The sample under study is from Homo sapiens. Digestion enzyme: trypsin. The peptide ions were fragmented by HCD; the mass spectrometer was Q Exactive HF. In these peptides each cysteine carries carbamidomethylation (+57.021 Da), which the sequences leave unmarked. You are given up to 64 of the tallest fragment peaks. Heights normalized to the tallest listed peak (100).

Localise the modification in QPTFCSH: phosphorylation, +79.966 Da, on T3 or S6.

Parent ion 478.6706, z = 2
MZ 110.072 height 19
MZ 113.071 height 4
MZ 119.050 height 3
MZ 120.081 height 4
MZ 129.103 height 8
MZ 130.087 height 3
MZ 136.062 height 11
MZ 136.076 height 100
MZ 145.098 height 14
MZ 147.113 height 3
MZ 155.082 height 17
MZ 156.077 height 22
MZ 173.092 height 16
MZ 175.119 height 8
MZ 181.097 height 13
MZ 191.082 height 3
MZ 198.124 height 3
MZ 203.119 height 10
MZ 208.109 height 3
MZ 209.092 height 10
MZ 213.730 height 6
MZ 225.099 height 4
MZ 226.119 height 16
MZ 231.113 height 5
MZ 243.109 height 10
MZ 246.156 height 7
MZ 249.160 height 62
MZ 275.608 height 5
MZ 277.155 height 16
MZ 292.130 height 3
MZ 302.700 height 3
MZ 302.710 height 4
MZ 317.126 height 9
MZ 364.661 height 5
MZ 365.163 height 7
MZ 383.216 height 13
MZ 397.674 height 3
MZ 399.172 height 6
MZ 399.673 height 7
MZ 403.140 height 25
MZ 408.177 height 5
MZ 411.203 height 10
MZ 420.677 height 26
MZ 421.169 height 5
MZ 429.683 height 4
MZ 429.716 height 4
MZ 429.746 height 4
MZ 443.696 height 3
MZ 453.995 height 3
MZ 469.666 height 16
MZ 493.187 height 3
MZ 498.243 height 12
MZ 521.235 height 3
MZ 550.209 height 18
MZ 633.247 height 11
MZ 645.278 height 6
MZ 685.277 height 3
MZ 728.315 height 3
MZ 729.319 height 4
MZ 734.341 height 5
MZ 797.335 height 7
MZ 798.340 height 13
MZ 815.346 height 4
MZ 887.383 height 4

T3 is the site: QPT(+79.97)FCSH. A fit to y2 at 243.109, y3 at 403.140 and y4 at 550.209 is obtained with T3 and not with S6.

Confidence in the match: near certain
Ions assigned: Imm-H = 110.072, Imm-F = 120.081, y1 = 156.077, a2 = 198.124, b2-H2O = 208.109, b2-NH3 = 209.092, y2-H2O = 225.099, b2 = 226.119, y2 = 243.109, y4++ = 275.608, y5-H3PO4++ = 317.126, y3 = 403.140, precursor-H3PO4++ = 429.683, precursor-H2O++ = 469.666, y4 = 550.209, y5-H3PO4 = 633.247